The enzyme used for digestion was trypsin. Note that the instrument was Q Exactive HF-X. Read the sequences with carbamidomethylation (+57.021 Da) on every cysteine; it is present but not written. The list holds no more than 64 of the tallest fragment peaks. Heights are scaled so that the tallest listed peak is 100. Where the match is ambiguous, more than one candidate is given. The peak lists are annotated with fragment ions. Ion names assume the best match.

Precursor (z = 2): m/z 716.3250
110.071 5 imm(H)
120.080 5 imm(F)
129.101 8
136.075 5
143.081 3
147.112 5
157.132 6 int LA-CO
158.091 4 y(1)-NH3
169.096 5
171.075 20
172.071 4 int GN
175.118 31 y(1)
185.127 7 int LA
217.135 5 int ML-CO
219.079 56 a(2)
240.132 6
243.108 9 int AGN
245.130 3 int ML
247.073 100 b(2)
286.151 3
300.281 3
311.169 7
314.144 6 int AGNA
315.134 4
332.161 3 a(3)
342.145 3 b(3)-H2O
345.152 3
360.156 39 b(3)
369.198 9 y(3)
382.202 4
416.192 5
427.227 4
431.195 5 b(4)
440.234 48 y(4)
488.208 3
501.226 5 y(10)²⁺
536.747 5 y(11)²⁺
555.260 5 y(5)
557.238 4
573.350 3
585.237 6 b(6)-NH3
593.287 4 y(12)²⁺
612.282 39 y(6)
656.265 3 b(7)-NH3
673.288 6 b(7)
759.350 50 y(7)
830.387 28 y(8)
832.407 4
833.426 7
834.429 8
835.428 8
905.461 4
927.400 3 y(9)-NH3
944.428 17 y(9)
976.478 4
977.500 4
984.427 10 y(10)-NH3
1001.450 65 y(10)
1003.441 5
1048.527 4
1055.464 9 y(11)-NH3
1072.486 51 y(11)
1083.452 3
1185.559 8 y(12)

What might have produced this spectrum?
DMLAGNAFGDAGHR
Estimated probability: 0.99

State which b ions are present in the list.
b2, b3, b4 and b7.

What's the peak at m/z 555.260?
Ion: y(5). m/z: 555.260. Corresponds to the last 5 residues (DAGHR), charge 1+.

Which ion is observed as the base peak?
m/z 247.073: b(2), the first 2 residues (DM), charge 1+.